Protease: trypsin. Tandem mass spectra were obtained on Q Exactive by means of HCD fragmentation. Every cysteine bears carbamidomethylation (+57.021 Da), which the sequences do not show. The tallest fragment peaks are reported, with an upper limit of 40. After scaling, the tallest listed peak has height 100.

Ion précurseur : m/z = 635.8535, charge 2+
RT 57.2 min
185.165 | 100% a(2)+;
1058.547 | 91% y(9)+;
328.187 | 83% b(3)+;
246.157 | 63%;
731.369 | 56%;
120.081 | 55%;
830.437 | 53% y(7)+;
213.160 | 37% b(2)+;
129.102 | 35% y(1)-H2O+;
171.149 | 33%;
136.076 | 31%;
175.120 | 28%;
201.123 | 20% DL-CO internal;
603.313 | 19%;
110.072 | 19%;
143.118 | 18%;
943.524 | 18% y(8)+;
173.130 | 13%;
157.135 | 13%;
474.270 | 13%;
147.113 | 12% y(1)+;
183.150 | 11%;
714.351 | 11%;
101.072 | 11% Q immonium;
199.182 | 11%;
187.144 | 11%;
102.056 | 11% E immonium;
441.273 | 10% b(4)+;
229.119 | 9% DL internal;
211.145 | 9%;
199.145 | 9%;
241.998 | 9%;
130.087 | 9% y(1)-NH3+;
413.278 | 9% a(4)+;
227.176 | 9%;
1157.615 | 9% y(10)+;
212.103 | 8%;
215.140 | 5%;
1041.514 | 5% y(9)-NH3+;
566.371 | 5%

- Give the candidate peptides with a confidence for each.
  LVDLAENIQQK
ID confidence: confident, 99%

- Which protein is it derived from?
  Conserved oligomeric Golgi complex subunit 3 (COG3, Q96JB2), residues 186 to 196.

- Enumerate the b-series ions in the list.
  b2, b3 and b4.

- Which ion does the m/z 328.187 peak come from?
  The m/z 328.187 peak is b(3)+, meaning the first 3 residues (LVD), charge 1+.